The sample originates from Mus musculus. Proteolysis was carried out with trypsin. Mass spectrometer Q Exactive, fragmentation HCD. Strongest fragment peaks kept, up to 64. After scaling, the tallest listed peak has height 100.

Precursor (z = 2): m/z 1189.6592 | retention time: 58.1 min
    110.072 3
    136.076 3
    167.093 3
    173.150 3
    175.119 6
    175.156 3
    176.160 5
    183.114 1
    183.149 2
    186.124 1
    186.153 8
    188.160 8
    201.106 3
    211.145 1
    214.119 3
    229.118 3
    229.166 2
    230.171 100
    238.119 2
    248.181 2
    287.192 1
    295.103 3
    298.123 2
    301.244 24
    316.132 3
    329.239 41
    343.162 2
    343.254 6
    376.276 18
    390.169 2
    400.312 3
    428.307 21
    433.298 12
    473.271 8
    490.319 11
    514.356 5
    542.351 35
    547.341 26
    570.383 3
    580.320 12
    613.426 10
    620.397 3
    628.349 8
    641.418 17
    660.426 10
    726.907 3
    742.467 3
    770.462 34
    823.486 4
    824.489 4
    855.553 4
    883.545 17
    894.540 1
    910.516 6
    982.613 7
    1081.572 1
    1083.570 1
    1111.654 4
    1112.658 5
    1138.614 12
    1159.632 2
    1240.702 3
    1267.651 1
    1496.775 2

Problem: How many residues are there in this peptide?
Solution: A total of 18 residues.

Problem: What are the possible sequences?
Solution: (+229.16)-VVNVEIVEEPMSYIGGGK(+229.16)
ID confidence: 99%

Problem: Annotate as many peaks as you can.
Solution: 136.076 (Imm-Y), 186.124 (internal VN-CO), 214.119 (internal VN), 229.118 (internal VE), 230.171 (whole tag), 298.123 (internal PMS-H2O), 301.244 (a1), 316.132 (internal PMS), 329.239 (b1), 343.162 (internal NVE), 376.276 (y1), 400.312 (a2), 428.307 (b2), 433.298 (y2), 490.319 (y3), 514.356 (a3), 542.351 (b3), 547.341 (y4), 613.426 (a4), 641.418 (b4), 660.426 (y5), 742.467 (a5), 770.462 (b5), 823.486 (y6), 855.553 (a6), 883.545 (b6), 910.516 (y7), 982.613 (b7), 1111.654 (b8), 1138.614 (y9), 1240.702 (b9), 1267.651 (y10)

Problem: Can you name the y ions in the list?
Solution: y1, y2, y3, y4, y5, y6, y7, y9 and y10.